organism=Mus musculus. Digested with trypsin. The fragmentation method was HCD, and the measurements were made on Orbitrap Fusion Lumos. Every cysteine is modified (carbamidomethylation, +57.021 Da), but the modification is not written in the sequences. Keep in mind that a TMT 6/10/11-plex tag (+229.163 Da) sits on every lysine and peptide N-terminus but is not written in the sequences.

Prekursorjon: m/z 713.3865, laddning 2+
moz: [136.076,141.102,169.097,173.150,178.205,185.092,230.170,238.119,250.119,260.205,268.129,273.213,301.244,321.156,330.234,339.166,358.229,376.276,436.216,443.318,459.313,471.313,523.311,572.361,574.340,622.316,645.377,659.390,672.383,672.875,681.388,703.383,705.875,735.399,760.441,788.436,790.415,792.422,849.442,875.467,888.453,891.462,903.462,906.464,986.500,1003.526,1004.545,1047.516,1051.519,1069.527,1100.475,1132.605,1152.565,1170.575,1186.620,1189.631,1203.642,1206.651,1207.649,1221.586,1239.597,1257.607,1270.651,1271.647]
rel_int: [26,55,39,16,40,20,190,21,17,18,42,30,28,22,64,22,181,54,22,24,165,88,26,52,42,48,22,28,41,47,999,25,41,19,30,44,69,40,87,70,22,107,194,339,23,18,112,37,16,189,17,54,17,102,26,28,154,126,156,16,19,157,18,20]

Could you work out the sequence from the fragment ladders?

Neutral precursor mass: 1424.758 Da, from m/z 713.3865 at charge 2+.

Reading from the N-terminal end, the b series starts at a proton (1.007):
b1 358.229: +357.222 = Q with the terminal +229.16
b2 471.313: +113.084 = L/I
b3 572.361: +101.048 = T
b4 659.390: +87.029 = S
b5 788.436: +129.046 = E
b6 903.462: +115.026 = D
The whole peptide (MH+ - H2O) lies 504.29 above the last b ion, matching a gap, perhaps K(+229.16) + M(+15.99)

From these steps alone: QLTSED{504.29}. L stands for leucine or isoleucine, which have the same mass.

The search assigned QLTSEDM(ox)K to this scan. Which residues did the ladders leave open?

504.29 Da is M(ox)K(tmt), whose residues add up to 504.293.
Its calculated mass is 1424.759 Da, and the precursor gives 1424.758.

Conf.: secure, 99%
Marked peaks: 376.276 -> y1 | 523.311 -> y2 | 358.229 -> b1 | 471.313 -> b2 | 572.361 -> b3 | 659.390 -> b4 | 788.436 -> b5 | 903.462 -> b6 | 459.313 -> y2-CH4SO | 574.340 -> y3-CH4SO | 703.383 -> y4-CH4SO | 790.415 -> y5-CH4SO | 891.462 -> y6-CH4SO | 1004.545 -> y7-CH4SO | 1051.519 -> y7-NH3 | 986.500 -> b7-CH4SO | 330.234 -> a1 | 443.318 -> a2 | 760.441 -> a5 | 875.467 -> a6 | 681.388 -> parent-CH4SO 2+ | 230.170 -> tag ion